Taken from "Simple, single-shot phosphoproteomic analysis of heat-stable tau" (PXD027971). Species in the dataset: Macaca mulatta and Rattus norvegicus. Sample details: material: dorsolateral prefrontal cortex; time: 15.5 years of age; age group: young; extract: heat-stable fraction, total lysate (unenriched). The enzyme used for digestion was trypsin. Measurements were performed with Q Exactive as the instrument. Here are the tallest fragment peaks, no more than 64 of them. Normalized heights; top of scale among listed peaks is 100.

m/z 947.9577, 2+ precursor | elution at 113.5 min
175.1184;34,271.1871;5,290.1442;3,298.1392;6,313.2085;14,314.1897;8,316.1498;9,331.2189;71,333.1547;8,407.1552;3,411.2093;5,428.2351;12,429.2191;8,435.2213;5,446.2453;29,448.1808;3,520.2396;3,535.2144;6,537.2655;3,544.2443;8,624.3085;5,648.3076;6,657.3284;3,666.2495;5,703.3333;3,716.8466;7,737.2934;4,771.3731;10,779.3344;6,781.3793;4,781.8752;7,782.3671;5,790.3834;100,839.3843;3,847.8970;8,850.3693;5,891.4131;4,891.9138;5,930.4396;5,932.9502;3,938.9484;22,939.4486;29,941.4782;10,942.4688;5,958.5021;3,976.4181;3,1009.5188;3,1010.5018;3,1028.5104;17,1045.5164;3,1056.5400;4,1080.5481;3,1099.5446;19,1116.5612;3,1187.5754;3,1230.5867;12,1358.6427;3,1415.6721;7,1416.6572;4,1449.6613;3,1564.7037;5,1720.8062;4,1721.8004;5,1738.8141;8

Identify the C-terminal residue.
R, that is, arginine.

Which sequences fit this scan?
ISDFGQMASGLNIDDRR (0.99)

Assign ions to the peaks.
175.1184 y1 +R; 331.2189 y2 +R; 446.2453 y3 +D; 958.5021 y8; 1116.5612 y10 +AS; 624.3085 y11 2+ +M; 716.8466 y13 2+ +GQ; 790.3834 y14 2+ +F; 847.8970 y15 2+ +D; 891.4131 y16 2+ +S; 316.1498 b3 +ISD; 520.2396 b5 +FG; 779.3344 b7 +QM; 850.3693 b8 +A; 1449.6613 b14; 1564.7037 b15 +D; 1720.8062 b16 +R; 313.2085 y2-H2O; 314.1897 y2-NH3; 428.2351 y3-H2O; 429.2191 y3-NH3; 544.2443 y4-NH3; 657.3284 y5-NH3; 771.3731 y6-NH3; 941.4782 y8-NH3; 1028.5104 y9-NH3; 1099.5446 y10-NH3; 1230.5867 y11-NH3; 1358.6427 y12-NH3; 1415.6721 y13-NH3; 781.3793 y14-H2O 2+; 781.8752 y14-NH3 2+; 839.3843 y15-NH3 2+; 298.1392 b3-H2O; 976.4181 b10-H2O; 938.9484 precursor-H2O 2+; 939.4486 precursor-NH3 2+; 333.1547 internal FGQ; 407.1552 internal SDFG; 448.1808 internal DFGQ; 891.9138 y16 2+ isotope; 1721.8004 b16 isotope

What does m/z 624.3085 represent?
The signal at m/z 624.3085 is annotated y11 2+: the last 11 residues (MASGLNIDDRR), charge 2+.

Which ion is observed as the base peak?
m/z 790.3834: y14 2+, the last 14 residues (FGQMASGLNIDDRR), charge 2+.

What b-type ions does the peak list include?
b3, b5, b7, b8, b14, b15 and b16.

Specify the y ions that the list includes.
y1, y2, y3, y8, y10, y11, y13, y14, y15 and y16.